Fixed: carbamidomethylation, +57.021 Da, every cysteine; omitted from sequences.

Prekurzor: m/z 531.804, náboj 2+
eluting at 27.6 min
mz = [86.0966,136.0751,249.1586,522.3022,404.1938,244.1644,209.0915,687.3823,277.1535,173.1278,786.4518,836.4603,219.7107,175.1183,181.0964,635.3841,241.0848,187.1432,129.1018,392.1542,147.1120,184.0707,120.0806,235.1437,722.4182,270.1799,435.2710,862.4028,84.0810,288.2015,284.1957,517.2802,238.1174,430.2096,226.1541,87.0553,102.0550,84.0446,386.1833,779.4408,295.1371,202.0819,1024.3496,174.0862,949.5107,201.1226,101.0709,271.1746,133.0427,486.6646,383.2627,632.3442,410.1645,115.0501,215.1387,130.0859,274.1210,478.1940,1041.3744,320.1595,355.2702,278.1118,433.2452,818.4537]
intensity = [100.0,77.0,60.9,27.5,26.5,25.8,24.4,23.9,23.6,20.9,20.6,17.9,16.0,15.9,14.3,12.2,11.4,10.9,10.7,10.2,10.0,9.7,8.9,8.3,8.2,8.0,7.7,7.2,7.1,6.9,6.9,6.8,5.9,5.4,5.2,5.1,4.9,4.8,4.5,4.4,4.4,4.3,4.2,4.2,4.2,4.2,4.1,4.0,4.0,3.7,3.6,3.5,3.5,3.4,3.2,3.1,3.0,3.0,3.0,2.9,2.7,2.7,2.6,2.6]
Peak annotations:
84.0810 → immonium K-NH3
86.0966 → immonium L/I
129.1018 → y1-H2O
130.0859 → y1-NH3
133.0427 → immonium C(cam)
136.0751 → immonium Y
147.1120 → y1
226.1541 → y2-H2O
244.1644 → y2
249.1586 → a2
270.1799 → int(VGL)
274.1210 → int(IC)
277.1535 → b2
284.1957 → int(GLI)
320.1595 → int(YVG)
383.2627 → int(VGLI)
386.1833 → y3-H2O
404.1938 → y3
433.2452 → b4
517.2802 → y4
687.3823 → y6
786.4518 → y7
949.5107 → y8
Assignment: IYVGLICPK 0.99
PTMs: only the fixed ones; Formula: C50H83N11O12S; Calculated mass: 1061.5943 Da; Measured neutral mass: 1061.593 Da; Residues whose order the peaks leave open: none

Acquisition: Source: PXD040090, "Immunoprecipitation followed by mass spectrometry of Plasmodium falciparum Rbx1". Taxon: Plasmodium falciparum 3D7. Parasite lysates (NP-40) immunoprecipitated with Myc-Trap beads; eluates stacked on SDS-PAGE, in-gel trypsin digestion; LC-MS/MS on Q Exactive HF with HCD fragmentation. Sample details: treatment: Myc-Trap immunoprecipitation; extract: anti-Myc immunoprecipitate eluate. Proteins were subjected to digestion with trypsin. Fragmentation was carried out by HCD, with Q Exactive HF as the instrument.